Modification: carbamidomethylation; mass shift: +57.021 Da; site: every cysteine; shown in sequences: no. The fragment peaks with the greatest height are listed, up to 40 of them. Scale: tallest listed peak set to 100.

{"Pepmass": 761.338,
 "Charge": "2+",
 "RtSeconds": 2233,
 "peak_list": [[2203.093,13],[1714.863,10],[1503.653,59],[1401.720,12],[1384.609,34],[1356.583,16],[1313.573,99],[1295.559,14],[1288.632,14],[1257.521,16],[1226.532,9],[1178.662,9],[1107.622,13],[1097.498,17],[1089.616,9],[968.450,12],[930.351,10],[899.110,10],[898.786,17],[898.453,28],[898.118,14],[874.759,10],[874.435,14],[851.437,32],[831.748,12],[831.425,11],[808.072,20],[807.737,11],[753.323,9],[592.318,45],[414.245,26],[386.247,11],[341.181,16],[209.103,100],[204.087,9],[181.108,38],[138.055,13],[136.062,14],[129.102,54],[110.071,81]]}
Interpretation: HASEENFDGNRVF
Estimated confidence: secure, 99%
PTMs: none
Formula: C65H92N20O23
Intensity explained: 51%
Bonds covered: 8 of 12
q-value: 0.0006
Source protein: Carboxypeptidase B (Cpb1, B2RS76)
Order not shown by the fragments: N6-D8, G9-R11
Peak labels:
110.071  immonium H
181.108  a2+
209.103  b2+
592.318  y5+
930.351  b8+
968.450  y8+
1097.498  y9+
1226.532  y10+
1257.521  b11+
1295.559  y11-H2O+
1313.573  y11+
1356.583  b12+
1384.609  y12+

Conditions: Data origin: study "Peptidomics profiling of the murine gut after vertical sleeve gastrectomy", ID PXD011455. Organism of origin: Mus musculus. The study asks whether raised plasma GLP-1 and PYY after bariatric surgery come from changes in gut hormone production. Peptides were profiled in stomach, intestinal regions and pancreas of mice after vertical sleeve gastrectomy or sham surgery. Experimental condition: extract: 80% acetonitrile supernatant, HLB solid phase extraction, reduced and alkylated peptides. The analysis was done without digesting the sample with a protease. Data were collected on Q Exactive.